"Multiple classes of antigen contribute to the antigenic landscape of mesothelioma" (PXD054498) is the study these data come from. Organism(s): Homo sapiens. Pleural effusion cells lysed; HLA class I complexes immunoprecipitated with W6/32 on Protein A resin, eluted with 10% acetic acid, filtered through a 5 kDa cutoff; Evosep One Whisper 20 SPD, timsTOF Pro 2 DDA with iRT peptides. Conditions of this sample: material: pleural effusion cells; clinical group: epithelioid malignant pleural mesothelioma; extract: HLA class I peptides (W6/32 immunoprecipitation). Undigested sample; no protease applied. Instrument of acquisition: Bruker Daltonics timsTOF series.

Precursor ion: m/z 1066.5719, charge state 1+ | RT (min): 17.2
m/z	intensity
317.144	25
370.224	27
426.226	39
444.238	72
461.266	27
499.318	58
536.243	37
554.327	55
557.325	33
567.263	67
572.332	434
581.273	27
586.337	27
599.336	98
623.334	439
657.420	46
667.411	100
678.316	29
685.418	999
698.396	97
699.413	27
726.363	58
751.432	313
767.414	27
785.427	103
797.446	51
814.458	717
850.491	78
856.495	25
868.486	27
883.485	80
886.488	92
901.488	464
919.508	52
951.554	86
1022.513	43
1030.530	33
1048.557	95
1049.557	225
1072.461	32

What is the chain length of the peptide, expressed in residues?
9 residues in total.

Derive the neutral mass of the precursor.
(m/z − 1.00728) × 1 = 1065.565 Da.

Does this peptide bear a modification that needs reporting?
Nope.

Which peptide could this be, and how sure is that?
DTVKKIESF
Estimated probability: 99%

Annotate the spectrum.
* 426.226 = b4-18
* 444.238 = b4
* 499.318 = internal KKIE
* 554.327 = b5-18
* 572.332 = b5
* 623.334 = y5
* 657.420 = a6
* 667.411 = b6-18
* 685.418 = b6
* 751.432 = y6
* 797.446 = b7-17
* 814.458 = b7
* 850.491 = y7
* 883.485 = b8-18
* 901.488 = b8
* 951.554 = y8
* 1048.557 = prec-18
* 1049.557 = prec-17
Probably mixed in: EIVKEVSTY (1+), giving b5 599.336, b6 698.396, y6 726.363, b7 785.427, b8 886.488